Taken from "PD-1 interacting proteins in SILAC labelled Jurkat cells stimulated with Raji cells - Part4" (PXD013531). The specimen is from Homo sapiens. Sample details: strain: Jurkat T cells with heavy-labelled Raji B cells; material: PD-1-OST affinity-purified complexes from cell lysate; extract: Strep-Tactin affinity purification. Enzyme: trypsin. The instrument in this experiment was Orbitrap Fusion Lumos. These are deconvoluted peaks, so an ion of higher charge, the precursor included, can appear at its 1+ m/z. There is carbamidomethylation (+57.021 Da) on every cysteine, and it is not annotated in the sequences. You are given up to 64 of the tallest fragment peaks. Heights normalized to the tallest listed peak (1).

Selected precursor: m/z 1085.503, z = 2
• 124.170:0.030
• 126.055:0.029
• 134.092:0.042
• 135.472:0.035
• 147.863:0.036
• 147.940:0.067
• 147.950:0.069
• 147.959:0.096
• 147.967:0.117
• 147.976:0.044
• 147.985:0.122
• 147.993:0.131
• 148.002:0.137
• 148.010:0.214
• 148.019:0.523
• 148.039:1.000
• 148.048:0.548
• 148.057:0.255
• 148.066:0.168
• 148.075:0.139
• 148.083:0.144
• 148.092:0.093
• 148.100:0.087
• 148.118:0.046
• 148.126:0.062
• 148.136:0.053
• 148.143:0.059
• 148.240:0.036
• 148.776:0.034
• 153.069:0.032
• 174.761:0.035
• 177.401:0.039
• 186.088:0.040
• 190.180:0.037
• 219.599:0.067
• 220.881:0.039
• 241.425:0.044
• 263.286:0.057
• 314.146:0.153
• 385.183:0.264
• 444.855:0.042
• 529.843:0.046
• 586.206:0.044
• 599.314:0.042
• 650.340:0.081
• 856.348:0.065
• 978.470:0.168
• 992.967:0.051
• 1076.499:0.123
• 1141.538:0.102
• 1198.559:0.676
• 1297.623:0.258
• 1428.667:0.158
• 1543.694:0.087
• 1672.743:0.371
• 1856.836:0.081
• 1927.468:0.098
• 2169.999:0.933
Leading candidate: NAQAIEDMVGYAQETQHEK(+8)
How sure: 0.99
PTMs: a heavy SILAC label on K19 | Molecular formula: C84[13C]6H140N24[15N]2O34S | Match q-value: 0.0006 | Stretches of unproven order: N1-A2, A12-E14, T15-K19
Fragment ions: [(650.340, "y5"), (978.470, "y8"), (1141.538, "y9"), (1198.559, "y10"), (1297.623, "y11"), (1428.667, "y12"), (1543.694, "y13"), (1672.743, "y14"), (1856.836, "y16"), (992.967, "y17(2+)"), (186.088, "b2"), (314.146, "b3"), (385.183, "b4"), (856.348, "b8-NH3"), (1076.499, "precursor-H2O(2+)"), (2169.999, "precursor")]